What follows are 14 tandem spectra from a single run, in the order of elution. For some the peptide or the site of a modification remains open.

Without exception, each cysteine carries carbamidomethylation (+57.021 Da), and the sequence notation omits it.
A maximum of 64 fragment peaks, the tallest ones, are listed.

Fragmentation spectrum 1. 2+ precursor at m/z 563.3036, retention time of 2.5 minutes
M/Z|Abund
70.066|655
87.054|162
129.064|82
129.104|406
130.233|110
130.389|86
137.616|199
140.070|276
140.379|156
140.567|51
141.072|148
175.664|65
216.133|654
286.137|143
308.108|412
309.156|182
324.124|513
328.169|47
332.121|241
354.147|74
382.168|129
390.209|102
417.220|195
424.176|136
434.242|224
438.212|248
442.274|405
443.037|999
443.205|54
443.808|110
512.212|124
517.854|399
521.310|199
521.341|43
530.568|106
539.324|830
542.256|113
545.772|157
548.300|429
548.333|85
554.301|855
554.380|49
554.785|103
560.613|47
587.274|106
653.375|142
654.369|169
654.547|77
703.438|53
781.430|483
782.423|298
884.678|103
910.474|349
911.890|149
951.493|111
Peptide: SKEQNPPGLR
Certainty: 0.99
Matched intensity: 39% | Cleavages seen: 6 of 9 | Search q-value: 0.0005 | Source protein: Family with sequence similarity 209 member B (LOC100054838, F6TI23) | Stretches of unproven order: S1-K2, P7-L9
Peaks accounted for:
70.07	immonium P
87.05	immonium N
216.13	b2
309.16	int(NPP)
442.27	y4
539.32	y5
554.30	precursor-H2O++
554.79	precursor-NH3++
587.27	b5
653.38	y6
781.43	y7
910.47	y8
951.49	b9

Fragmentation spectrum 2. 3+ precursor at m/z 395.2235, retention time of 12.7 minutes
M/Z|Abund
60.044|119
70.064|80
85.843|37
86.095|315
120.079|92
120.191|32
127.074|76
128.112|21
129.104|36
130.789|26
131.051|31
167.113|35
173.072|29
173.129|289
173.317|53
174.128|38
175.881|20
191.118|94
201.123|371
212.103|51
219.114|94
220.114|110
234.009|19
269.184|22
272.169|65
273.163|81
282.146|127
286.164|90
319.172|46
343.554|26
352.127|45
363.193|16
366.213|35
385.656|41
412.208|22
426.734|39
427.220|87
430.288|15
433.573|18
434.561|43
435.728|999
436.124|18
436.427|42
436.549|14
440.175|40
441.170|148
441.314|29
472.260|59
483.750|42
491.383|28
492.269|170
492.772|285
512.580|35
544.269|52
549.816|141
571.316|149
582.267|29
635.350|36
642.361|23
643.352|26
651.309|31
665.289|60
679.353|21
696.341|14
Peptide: SLIPNNDVRR
Certainty: 0.80
Other candidates: other, probability 0.20
Peaks accounted for:
60.04	a1
70.06	immonium P
86.10	immonium L/I
173.13	a2
201.12	b2
212.10	int(PN)
273.16	y4++
366.21	y9+++
426.73	y7-H2O++
427.22	y7-NH3++
430.29	y3
435.73	y7++
441.17	int(PNND)
483.75	y8-NH3++
492.27	y8++
696.34	int(PNNDVR)

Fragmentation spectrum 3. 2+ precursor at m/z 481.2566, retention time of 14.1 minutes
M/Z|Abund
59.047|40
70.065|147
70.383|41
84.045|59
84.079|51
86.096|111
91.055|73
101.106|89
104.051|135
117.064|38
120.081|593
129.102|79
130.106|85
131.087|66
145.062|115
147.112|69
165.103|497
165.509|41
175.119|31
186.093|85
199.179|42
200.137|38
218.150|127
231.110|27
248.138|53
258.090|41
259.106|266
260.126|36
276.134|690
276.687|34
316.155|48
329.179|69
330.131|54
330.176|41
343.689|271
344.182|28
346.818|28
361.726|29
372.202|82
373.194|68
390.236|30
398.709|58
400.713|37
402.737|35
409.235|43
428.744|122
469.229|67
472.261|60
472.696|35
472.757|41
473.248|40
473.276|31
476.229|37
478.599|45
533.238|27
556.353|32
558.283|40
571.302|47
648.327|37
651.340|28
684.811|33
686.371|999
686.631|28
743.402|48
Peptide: FQPLEEAK
Certainty: 0.98
Matched intensity: 60% | Cleavages seen: 4 of 7 | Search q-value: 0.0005 | Stretches of unproven order: F1-Q2, P3-L4
Peaks accounted for:
70.07	immonium P
84.05	immonium E-H2O
86.10	immonium L/I
101.11	immonium K
120.08	immonium F
129.10	y1-H2O
147.11	y1
218.15	y2
248.14	a2
259.11	b2-NH3
276.13	b2
329.18	y3-H2O
330.13	int(EEA)
343.69	y6++
398.71	y7-H2O++
469.23	int(PLEE)
476.23	y4
571.30	y5-H2O
686.37	y6

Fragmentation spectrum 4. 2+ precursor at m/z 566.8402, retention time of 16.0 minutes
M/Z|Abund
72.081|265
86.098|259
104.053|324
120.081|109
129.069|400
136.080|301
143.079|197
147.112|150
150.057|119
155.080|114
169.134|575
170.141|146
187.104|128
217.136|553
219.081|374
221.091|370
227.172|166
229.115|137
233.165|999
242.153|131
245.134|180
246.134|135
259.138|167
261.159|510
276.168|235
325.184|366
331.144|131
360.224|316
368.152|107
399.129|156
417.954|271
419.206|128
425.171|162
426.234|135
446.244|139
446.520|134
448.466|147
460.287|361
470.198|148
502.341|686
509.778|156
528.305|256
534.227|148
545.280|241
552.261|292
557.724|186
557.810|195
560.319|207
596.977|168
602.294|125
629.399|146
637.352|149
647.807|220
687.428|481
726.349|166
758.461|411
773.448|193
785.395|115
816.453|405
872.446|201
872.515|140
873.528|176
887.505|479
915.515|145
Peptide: FLKGGALGITR
Certainty: 0.40
Other candidates: other, probability 0.60
Peaks accounted for:
86.10	immonium L/I
120.08	immonium F
233.17	a2
259.14	y2-NH3
261.16	b2
276.17	y2
687.43	b7
872.52	y9

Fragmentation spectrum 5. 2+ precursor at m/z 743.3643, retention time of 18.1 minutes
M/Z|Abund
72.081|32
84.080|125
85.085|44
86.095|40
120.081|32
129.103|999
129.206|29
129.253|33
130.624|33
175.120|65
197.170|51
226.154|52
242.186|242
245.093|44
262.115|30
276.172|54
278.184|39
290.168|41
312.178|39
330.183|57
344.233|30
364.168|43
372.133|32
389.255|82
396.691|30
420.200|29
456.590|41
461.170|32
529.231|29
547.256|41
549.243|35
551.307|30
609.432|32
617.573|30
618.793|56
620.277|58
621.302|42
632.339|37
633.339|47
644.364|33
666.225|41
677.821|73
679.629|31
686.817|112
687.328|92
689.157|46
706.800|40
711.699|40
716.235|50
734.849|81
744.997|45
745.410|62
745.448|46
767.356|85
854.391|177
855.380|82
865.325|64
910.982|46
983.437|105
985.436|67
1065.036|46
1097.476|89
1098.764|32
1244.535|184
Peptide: IKFNESFAEMNR
Certainty: 0.99
Matched intensity: 36% | Cleavages seen: 10 of 11 | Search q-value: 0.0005 | Source protein: Cytochrome c oxidase subunit 4 isoform 1, mitochondrial (COX4I1, F6ZKC8) | Stretches of unproven order: M10-N11
Peaks accounted for:
84.08	immonium K-NH3
86.10	immonium L/I
120.08	immonium F
175.12	y1
242.19	b2
389.26	b3
420.20	y3
549.24	y4
620.28	y5
632.34	b5
677.82	y11-H2O++
686.82	y11++
734.85	precursor-NH3++
767.36	y6
854.39	y7
983.44	y8
1097.48	y9
1244.54	y10

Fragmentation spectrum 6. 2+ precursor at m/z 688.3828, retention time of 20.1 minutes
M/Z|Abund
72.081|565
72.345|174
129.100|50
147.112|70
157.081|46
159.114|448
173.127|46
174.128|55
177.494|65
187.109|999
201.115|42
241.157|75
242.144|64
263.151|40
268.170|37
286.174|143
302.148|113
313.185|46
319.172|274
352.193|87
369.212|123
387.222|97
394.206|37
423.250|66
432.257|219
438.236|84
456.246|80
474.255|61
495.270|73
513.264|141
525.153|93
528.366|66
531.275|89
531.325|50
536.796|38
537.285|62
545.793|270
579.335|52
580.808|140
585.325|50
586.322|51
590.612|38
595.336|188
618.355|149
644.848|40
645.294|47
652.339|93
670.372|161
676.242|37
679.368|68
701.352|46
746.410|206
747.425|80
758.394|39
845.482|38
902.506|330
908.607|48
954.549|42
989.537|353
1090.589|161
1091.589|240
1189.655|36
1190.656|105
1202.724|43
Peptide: SVVTSGVQSVLGSR
Certainty: 0.99
Matched intensity: 70% | Cleavages seen: 10 of 13 | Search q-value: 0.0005 | Source protein: Perilipin 3 (PLIN3, A0A9L0SRM1) | Stretches of unproven order: S1-V2, G12-R14
Peaks accounted for:
72.08	immonium V
159.11	a2
187.11	b2
268.17	b3-H2O
286.17	b3
302.15	y3-NH3
319.17	y3
369.21	b4-H2O
387.22	b4
423.25	y8++
432.26	y4
456.25	b5-H2O
474.26	b5
495.27	y10++
513.26	b6-H2O
531.28	b6
531.33	y5
536.80	y11-H2O++
537.29	y11-NH3++
545.79	y11++
586.32	y12-H2O++
595.34	y12++
618.36	y6
679.37	precursor-H2O++
746.41	y7
758.39	b8
845.48	y8
902.51	y9
989.54	y10
1090.59	y11
1189.66	y12

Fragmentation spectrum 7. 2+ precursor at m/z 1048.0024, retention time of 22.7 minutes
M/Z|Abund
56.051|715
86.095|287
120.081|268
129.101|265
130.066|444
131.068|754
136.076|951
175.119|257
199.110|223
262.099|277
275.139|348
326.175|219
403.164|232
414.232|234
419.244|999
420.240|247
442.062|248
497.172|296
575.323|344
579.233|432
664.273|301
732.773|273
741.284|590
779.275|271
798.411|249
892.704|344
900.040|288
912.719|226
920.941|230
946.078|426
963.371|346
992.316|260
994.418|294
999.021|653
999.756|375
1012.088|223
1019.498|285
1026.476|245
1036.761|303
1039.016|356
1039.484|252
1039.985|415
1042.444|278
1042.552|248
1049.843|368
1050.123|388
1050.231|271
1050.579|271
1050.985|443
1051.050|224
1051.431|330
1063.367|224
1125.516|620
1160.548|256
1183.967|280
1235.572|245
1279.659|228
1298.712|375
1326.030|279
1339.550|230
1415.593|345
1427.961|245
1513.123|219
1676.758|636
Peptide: ALYPTQEDRDCVIDMLR
Certainty: 0.60
Other candidates: other, probability 0.40
Peaks accounted for:
86.10	immonium L/I
136.08	immonium Y
175.12	y1
419.24	y3
1039.02	precursor-H2O++
1039.48	precursor-NH3++
1039.99	precursor-NH3++ iso1
1160.55	y9-NH3
1676.76	b14

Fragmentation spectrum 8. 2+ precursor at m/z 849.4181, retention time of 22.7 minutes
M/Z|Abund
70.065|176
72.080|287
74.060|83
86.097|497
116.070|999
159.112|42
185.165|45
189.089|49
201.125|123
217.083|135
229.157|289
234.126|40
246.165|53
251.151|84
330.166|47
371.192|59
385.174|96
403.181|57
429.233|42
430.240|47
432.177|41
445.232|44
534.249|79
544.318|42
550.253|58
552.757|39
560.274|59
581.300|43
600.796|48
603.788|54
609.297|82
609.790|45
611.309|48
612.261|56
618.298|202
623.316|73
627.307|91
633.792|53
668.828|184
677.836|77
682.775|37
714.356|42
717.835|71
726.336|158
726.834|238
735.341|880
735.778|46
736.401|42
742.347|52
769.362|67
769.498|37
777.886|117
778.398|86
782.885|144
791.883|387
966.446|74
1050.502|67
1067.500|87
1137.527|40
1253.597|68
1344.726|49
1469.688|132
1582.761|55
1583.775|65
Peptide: LHSGIDLDDTSVTDLP
Certainty: 0.99
Matched intensity: 78% | Cleavages seen: 9 of 15 | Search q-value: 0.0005 | Source protein: Isoaspartyl peptidase/L-asparaginase (ASRGL1, F6R089) | Stretches of unproven order: L1-H2, S3-D6, S11-V12
Peaks accounted for:
70.07	immonium P
72.08	immonium V
74.06	immonium T
86.10	immonium L/I
116.07	y1
189.09	int(TS)
201.13	int(VT)
217.08	int(DT)
229.16	y2
251.15	b2
330.17	int(TDL)
403.18	int(DTSV)
429.23	int(VTDL)
445.23	y4
534.25	b10++
618.30	b12-H2O++
623.32	b6
627.31	b12++
668.83	b13-H2O++
677.84	b13++
714.36	y7-H2O
726.34	b14-H2O++
726.83	b14-H2O++ iso1
735.34	b14++
736.40	b7
782.89	b15-H2O++
791.88	b15++
966.45	b9
1067.50	b10
1253.60	b12
1469.69	b14
1582.76	b15
1583.78	b15 iso1

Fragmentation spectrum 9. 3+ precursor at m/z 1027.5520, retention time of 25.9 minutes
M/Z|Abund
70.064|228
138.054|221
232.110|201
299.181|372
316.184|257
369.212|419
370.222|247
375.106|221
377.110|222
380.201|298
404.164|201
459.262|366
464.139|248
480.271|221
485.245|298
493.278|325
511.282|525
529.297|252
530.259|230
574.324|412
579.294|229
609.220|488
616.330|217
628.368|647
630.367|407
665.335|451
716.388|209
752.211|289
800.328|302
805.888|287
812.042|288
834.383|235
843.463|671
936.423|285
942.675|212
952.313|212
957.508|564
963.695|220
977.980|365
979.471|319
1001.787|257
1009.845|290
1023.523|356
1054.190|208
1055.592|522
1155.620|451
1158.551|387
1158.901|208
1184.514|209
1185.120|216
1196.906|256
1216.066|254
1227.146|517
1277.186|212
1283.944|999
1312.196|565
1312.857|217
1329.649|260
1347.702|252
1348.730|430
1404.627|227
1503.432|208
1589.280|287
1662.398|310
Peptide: TLTAAAVSGAQPILSKLEPQIASASEYAHR
Certainty: 0.60
Other candidates: other, probability 0.40
Peaks accounted for:
70.06	immonium P
316.18	b3
369.21	b4-H2O
511.28	b6-H2O
529.30	b6
628.37	b7
665.34	y12++
843.46	b10
1227.15	y23++
1312.20	y25++
1329.65	y12
1347.70	y26++

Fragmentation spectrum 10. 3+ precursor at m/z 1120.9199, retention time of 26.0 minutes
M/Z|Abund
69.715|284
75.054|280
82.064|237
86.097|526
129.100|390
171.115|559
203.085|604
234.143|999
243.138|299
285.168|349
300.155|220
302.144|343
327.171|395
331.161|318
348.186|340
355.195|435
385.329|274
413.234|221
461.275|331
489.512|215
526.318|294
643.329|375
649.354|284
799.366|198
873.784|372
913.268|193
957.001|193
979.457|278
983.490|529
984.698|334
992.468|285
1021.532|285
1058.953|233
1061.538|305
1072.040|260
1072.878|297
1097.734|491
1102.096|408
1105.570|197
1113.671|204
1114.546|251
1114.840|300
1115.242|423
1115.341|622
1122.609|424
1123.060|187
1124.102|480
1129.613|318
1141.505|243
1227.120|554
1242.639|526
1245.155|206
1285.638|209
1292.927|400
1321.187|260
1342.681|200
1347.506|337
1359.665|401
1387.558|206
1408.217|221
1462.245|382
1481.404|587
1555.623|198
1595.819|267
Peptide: GIEILTDMSRPVELSDRETLLNSAATSLNSK
Certainty: 0.90
Matched intensity: 28% | Cleavages seen: 14 of 30 | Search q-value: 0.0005 | Stretches of unproven order: G1-I2, T6-R17, L21-S23, T26-S27, S30-K31
Peaks accounted for:
86.10	immonium L/I
171.12	b2
234.14	y2
300.16	b3
331.16	y3-NH3
348.19	y3
413.23	b4
461.28	y4
526.32	b5
649.35	y6
957.00	b17++
1021.53	b18++
1072.04	b19++
1105.57	y11
1115.24	precursor-NH3+++
1285.64	b23++
1321.19	b24++
1595.82	y29++

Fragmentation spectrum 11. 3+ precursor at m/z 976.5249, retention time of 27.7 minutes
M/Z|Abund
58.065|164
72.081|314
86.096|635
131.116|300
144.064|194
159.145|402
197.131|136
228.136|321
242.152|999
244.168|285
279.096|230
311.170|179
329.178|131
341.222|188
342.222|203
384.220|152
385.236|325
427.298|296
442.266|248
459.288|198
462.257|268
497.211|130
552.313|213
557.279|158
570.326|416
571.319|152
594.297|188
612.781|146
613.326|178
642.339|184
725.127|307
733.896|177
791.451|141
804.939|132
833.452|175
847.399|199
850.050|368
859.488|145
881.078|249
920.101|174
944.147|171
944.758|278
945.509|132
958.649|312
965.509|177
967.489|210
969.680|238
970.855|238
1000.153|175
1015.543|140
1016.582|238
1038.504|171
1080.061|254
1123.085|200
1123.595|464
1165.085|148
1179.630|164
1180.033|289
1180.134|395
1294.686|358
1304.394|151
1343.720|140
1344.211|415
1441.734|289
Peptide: LQVTQLSQAELDDLASKAPLLTYGQPK
Certainty: 0.90
Matched intensity: 38% | Cleavages seen: 9 of 26 | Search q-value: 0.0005 | Source protein: EF-hand domain-containing protein 1 (EFHC1, A0A9L0R456) | Stretches of unproven order: L1-Q2, S7-Q8, A9-D13, L14-A18, P19-Q25, P26-K27
Peaks accounted for:
72.08	immonium V
86.10	immonium L/I
242.15	b2
244.17	y2
341.22	b3
442.27	b4
552.31	b5-H2O
570.33	b5
970.86	precursor-NH3+++
1015.54	y19++
1016.58	y9
1123.09	y21++
1123.60	y21++ iso1
1179.63	y22++
1180.13	y22++ iso1
1343.72	y25++
1344.21	y25++ iso1
1441.73	b13

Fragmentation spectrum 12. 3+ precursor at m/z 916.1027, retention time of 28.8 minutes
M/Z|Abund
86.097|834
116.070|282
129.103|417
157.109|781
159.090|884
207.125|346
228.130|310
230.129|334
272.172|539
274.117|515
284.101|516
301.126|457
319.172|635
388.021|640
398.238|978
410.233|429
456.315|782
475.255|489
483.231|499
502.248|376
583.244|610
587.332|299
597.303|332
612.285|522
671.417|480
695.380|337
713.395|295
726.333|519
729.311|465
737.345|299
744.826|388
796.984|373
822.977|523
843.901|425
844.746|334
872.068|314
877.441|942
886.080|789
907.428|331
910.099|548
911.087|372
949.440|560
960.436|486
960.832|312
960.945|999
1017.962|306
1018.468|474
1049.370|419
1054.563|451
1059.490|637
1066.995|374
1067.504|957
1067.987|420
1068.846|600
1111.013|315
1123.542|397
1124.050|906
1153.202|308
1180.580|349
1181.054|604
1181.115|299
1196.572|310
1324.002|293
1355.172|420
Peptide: LSWNLVNSFPHHTFFWEGLDGSR
Certainty: 0.90
Matched intensity: 29% | Cleavages seen: 7 of 22 | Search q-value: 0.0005 | Source protein: alpha-mannosidase (MAN2C1, F6YTG8) | Stretches of unproven order: L1-W3, S8-H11, H12-D20, G21-R23
Peaks accounted for:
86.10	immonium L/I
157.11	y1-H2O
159.09	immonium W
319.17	y3
483.23	b4-H2O
597.30	b5-NH3
695.38	b6-H2O
713.40	b6
726.33	y12++
910.10	precursor-H2O+++
960.44	y16++
960.95	y16++ iso1
1067.00	y18++
1123.54	y19++
1124.05	y19++ iso1
1180.58	y20++

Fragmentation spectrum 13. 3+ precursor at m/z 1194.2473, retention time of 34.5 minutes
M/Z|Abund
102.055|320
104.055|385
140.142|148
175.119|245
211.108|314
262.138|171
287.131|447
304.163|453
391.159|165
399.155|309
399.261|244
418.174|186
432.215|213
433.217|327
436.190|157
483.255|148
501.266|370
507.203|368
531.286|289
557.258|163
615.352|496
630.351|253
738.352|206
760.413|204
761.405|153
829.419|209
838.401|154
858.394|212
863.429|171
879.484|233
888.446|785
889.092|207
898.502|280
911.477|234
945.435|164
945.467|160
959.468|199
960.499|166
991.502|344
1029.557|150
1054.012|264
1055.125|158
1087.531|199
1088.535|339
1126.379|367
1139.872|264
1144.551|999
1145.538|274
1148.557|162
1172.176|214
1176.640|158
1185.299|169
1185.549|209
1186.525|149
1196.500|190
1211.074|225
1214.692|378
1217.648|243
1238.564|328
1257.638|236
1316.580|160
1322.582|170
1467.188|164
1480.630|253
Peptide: ASGATILSTLANLEGEETFEASMLGQAEEVVQER
Certainty: 0.90
Matched intensity: 38% | Cleavages seen: 14 of 33 | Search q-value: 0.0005 | Stretches of unproven order: A1-A4, T5-I6, L7-F19, E20-A21, S22-M23
Peaks accounted for:
102.06	immonium E
104.06	immonium M
175.12	y1
287.13	b4
304.16	y2
432.22	y3
483.26	b6-H2O
501.27	b6
507.20	int(EETF)
531.29	y4
630.35	y5
738.35	y13++
838.40	y15++
888.45	y7
959.47	y8
1087.53	y9
1144.55	y10
1257.64	y11

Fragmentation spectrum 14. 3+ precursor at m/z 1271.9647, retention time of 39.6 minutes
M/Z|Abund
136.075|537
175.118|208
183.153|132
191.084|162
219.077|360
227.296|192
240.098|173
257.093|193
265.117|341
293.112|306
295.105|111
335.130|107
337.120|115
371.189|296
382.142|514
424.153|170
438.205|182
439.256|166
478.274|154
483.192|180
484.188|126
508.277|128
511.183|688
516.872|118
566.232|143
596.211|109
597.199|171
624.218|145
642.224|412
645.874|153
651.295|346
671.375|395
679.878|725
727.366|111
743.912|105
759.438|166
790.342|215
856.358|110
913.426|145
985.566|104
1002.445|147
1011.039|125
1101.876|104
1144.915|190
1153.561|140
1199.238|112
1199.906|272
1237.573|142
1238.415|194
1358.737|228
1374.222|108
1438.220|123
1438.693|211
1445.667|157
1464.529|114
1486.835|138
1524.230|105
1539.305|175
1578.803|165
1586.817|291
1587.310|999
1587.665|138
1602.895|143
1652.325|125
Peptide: SMYEMPSLEQDLEQLYQELQPLYLNLHAYVR
Certainty: 0.90
Matched intensity: 52% | Cleavages seen: 10 of 30 | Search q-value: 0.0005 | Source protein: Angiotensin-converting enzyme (ACE, F6ZSR4) | Stretches of unproven order: S1-M2, P6-L8, E9-L19, P21-Y23, L24-H27, A28-V30
Peaks accounted for:
136.08	immonium Y
175.12	y1
191.08	a2
219.08	b2
371.19	int(LEQ)
382.14	b3
424.15	int(MYE)
478.27	int(LNLH)
483.19	a4
508.28	y4
511.18	b4
624.22	b5-H2O
642.22	b5
671.38	y11-NH3++
679.88	y11++
743.91	y12++
985.57	y8
1358.74	y11
1438.22	y23++
1486.84	y12
1586.82	y26++
1587.31	y26++ iso1
1652.33	y27++

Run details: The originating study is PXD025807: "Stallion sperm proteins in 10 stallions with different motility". This one is from Equus caballus. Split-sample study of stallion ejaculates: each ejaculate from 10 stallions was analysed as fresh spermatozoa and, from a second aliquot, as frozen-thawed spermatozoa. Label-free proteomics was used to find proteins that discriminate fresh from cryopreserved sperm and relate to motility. Sample details: material: spermatozoa; method: reversed-phase UHPLC, positive ESI, Q-TOF, auto MS/MS, label-free. Enzymatic digestion was performed using trypsin. MS/MS fragmentation: CID.